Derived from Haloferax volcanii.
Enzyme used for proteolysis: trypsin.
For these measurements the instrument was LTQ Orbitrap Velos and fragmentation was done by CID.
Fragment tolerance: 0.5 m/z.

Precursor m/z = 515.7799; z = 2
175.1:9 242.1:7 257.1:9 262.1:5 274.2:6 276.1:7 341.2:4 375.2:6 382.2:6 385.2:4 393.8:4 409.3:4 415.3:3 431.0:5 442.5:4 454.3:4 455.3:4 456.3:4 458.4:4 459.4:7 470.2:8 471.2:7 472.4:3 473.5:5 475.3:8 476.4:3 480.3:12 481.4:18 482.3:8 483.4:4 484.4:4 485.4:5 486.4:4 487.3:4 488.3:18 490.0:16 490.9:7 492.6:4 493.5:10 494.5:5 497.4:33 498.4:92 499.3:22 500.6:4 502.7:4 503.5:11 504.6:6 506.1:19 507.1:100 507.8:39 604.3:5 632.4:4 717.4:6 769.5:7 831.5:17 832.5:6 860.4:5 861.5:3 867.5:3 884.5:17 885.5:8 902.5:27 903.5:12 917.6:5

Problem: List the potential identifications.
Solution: KANLENVDK (0.99)

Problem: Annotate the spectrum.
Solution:
262.1: y2
409.3: b4-18
458.4: y4-17
475.3: y4
476.4: y4 isotope
507.1: prec-18^2
604.3: y5
717.4: y6
769.5: b7
831.5: y7
832.5: y7 isotope
867.5: b8-17
884.5: b8
902.5: y8
903.5: y8 isotope